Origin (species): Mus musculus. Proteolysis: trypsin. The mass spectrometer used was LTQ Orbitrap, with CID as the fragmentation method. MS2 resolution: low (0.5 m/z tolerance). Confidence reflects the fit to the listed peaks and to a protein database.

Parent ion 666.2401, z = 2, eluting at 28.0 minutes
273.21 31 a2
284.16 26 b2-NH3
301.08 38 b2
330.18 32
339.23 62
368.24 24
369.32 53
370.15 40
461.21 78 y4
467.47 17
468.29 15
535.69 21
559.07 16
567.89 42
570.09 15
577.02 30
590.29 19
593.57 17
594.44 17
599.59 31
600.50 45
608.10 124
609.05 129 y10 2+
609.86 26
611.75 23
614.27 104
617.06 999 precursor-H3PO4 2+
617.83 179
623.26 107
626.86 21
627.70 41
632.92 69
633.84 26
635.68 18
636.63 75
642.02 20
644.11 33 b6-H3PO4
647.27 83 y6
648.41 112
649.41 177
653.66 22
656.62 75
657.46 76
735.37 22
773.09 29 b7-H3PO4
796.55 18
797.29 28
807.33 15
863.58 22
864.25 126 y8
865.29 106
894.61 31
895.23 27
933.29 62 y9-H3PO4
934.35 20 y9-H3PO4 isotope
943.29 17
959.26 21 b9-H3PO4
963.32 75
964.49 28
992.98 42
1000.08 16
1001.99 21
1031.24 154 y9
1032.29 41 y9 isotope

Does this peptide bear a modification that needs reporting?
Yes. Reportable: phosphorylation on S3 and carbamidomethylation on C5.

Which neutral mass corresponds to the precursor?
A neutral mass of 1330.466 Da follows from (m/z − 1.00728) × 2.

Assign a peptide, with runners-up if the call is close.
NWS(ph)GC(cam)GEGEQK, near certain